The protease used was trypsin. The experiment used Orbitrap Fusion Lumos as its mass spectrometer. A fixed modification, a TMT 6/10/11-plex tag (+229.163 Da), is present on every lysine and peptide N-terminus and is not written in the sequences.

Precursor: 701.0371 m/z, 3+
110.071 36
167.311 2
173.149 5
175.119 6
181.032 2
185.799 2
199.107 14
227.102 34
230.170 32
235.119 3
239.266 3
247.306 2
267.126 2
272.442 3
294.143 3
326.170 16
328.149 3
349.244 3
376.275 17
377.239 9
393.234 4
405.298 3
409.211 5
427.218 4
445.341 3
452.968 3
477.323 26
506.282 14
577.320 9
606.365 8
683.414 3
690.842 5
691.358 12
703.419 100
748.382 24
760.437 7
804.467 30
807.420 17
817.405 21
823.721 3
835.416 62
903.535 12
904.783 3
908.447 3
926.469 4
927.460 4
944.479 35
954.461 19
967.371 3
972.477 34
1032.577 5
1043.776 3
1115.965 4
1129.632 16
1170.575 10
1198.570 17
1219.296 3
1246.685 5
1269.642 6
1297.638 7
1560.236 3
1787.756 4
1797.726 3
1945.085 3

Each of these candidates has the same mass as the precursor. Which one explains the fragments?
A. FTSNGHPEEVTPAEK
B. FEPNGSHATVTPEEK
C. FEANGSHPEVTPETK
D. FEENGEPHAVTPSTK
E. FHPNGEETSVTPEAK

FEANGSHPEVTPETK, candidate C.

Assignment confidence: 99%
Fragment matches:
m/z 110.071: H immonium
m/z 199.107: int(TP)
m/z 227.102: int(PE)
m/z 230.170: intact tag
m/z 235.119: int(HP)
m/z 326.170: int(PEV)
m/z 328.149: int(TPE)
m/z 349.244: a1
m/z 376.275: y1
m/z 377.239: b1
m/z 427.218: int(PEVT)
m/z 477.323: y2
m/z 506.282: b2
m/z 577.320: b3
m/z 606.365: y3
m/z 690.842: b11-H2O^2
m/z 691.358: b4
m/z 703.419: y4
m/z 748.382: b5
m/z 804.467: y5
m/z 807.420: a6
m/z 817.405: b6-H2O
m/z 835.416: b6
m/z 903.535: y6
m/z 944.479: a7
m/z 954.461: b7-H2O
m/z 972.477: b7
m/z 1032.577: y7
m/z 1129.632: y8
m/z 1170.575: a9
m/z 1198.570: b9
m/z 1269.642: a10
m/z 1297.638: b10